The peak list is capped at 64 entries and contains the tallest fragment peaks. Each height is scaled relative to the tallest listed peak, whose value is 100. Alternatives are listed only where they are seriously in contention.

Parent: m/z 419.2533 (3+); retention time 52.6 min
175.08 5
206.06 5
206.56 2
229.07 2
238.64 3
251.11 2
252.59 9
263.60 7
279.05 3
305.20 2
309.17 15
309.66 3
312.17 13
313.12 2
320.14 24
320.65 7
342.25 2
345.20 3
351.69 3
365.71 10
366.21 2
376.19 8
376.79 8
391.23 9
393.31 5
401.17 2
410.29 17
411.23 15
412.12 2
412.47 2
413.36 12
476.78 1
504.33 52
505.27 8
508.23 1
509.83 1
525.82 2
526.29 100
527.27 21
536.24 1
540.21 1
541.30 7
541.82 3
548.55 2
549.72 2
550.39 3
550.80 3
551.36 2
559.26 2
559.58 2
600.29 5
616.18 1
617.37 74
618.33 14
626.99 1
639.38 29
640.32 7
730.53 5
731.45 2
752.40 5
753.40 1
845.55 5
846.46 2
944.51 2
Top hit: [TMTpro]-AQLIDVHR
Chance of being right: 80%
Close rivals: [TMTpro]-AQLLDVHR - 20%
Leucine and isoleucine cannot be told apart here.
Identified fragments under the best match: 175.08 y1; 252.59 b2^2+; 263.60 y4^2+; 309.17 b3^2+; 312.17 y2; 320.14 y5^2+; 365.71 b4^2+; 376.19 b1; 376.79 y6^2+; 393.31 y3-H2O; 411.23 y3; 412.12 y3 13C; 413.36 precursor-H2O^3+; 504.33 b2; 505.27 b2 13C; 526.29 y4; 527.27 y4 13C; 541.30 b7^2+; 600.29 b3-NH3; 617.37 b3; 618.33 b3 13C; 639.38 y5; 640.32 y5 13C; 730.53 b4; 731.45 b4 13C; 752.40 y6; 753.40 y6 13C; 845.55 b5; 846.46 b5 13C; 944.51 b6

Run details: The origin of the sample is Streptomyces formicae. Sample conditions: material: whole-cell biomass; medium: SFM agar; time: 5 days growth. Protease used: trypsin. MS2 spectra: CID, acquired on Orbitrap Eclipse. Fragment m/z values are accurate only to about 0.5.